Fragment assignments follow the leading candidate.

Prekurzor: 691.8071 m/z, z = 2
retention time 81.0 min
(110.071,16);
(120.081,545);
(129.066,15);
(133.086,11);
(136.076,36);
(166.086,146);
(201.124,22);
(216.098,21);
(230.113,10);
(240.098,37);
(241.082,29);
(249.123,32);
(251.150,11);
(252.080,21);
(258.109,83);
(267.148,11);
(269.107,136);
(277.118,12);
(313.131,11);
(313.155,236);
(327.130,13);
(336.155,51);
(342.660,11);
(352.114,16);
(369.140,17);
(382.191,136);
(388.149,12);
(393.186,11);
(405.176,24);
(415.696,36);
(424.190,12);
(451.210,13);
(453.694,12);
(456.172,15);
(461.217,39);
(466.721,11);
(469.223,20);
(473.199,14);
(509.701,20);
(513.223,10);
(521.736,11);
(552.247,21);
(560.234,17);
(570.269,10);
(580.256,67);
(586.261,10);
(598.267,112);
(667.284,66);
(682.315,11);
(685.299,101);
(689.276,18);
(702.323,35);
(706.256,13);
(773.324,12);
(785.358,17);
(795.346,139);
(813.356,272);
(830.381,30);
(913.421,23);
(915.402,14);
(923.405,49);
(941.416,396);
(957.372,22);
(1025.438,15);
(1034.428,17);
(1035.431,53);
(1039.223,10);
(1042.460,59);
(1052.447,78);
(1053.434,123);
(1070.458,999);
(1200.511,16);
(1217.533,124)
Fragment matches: 166.086 [y1]; 313.155 [y2]; 269.107 [b2]; 382.191 [b3]; 469.223 [b4]; 598.267 [b5]; 685.299 [b6]; 813.356 [b7]; 941.416 [b8]; 1070.458 [b9]; 1217.533 [b10]; 424.190 [y3-18]; 552.247 [y4-18]; 451.210 [b4-18]; 580.256 [b5-18]; 667.284 [b6-18]; 795.346 [b7-18]; 923.405 [b8-18]; 1052.447 [b9-18]; 1053.434 [b9-17]; 570.269 [a5]; 785.358 [a7]; 913.421 [a8]; 1042.460 [a9]; 201.124 [int(IS)]; 216.098 [int(SQ)]; 230.113 [int(QE-28)]; 240.098 [int(QE-18)]; 249.123 [int(EF-28)]; 251.150 [int(HI)]; 258.109 [int(QE)]; 277.118 [int(EF)]; 405.176 [int(QEF)]; 473.199 [int(ESQQ)]; 110.071 [imm. H]; 120.081 [imm. F]
Candidate peptides:
- MHISESQQEFF - 99%
Formula: C61H87N15O20S; Calculated monoisotopic mass: 1381.5973 Da; Matched intensity: 85%; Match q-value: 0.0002; From protein: Uncharacterized protein C1orf21 (C1orf21, Q9H246); Protein positions: 90-100; Protein's organism: Homo sapiens; Measured neutral mass: 1381.600 Da; Order not fixed by the main ion series: M1-H2

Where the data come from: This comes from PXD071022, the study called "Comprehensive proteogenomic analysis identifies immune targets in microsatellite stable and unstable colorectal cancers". Sampled organism(s): Homo sapiens. The peptides under study were measured in the absence of a protease digestion step. Measurements were performed with Orbitrap Ascend as the instrument.